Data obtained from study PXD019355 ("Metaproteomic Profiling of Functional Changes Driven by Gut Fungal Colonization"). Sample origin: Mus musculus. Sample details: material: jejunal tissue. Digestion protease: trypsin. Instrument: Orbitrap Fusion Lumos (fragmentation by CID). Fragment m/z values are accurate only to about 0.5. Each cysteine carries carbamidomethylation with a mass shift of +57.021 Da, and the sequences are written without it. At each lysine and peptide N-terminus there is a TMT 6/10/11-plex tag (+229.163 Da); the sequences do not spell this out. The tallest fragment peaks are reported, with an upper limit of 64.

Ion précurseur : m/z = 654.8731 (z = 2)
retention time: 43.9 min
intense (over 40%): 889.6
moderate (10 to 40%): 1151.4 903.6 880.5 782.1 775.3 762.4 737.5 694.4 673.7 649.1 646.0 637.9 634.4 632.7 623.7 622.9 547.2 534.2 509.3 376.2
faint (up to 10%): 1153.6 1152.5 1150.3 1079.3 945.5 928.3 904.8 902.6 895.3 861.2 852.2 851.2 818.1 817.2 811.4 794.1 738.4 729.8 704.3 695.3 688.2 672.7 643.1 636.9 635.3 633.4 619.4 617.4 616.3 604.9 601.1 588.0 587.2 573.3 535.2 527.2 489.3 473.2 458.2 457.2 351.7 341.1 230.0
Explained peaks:
y1 +K	376.2
y3 +AS	534.2
y5 +LD	762.4
b3 +TTD	547.2
b5 +LD	775.3
p-H2O^2	646.0
y3 M+1	535.2
Top hit: TTDLDASK
Confidence in the match: 0.90
Modified residues: only the fixed ones; Formula: C50[13C]8H99N11[15N]2O20; Theoretical neutral mass: 1307.7338 Da; Precursor mass error: -1.7 ppm; Explained intensity: 19%; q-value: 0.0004; Protein: Creatine kinase U-type, mitochondrial (Ckmt1, P30275); Location: 142-149; Species: Mus musculus; Neutral mass: 1307.732 Da; Cleavage: one end was not made by the enzyme